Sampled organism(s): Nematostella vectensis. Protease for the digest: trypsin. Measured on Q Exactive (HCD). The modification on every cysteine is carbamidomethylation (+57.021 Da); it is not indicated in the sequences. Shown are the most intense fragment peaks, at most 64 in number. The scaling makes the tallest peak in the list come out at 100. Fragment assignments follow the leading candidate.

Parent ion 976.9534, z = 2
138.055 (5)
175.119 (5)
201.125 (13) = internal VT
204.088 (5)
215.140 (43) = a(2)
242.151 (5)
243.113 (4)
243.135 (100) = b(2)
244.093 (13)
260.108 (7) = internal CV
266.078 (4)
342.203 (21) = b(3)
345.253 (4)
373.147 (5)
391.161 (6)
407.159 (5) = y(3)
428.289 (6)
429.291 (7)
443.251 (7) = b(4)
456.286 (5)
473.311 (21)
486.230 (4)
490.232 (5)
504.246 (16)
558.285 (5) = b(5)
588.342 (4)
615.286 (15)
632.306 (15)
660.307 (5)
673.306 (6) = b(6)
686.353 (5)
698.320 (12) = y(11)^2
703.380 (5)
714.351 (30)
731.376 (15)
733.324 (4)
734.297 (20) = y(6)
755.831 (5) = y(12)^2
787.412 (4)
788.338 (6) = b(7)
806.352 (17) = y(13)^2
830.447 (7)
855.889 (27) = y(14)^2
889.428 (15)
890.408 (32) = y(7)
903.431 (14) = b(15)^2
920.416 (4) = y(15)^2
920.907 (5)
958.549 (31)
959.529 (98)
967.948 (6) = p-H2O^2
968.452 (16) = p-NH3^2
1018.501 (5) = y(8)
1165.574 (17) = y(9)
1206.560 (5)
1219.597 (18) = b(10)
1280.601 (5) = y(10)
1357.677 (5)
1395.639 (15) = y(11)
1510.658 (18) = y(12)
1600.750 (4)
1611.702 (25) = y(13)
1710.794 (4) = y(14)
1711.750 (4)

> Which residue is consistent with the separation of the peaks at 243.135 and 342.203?
The difference is 99.068, which corresponds to valine (V), residue mass 99.068.

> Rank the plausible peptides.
{"LEVTDDDFKRPTECVE": "99%"}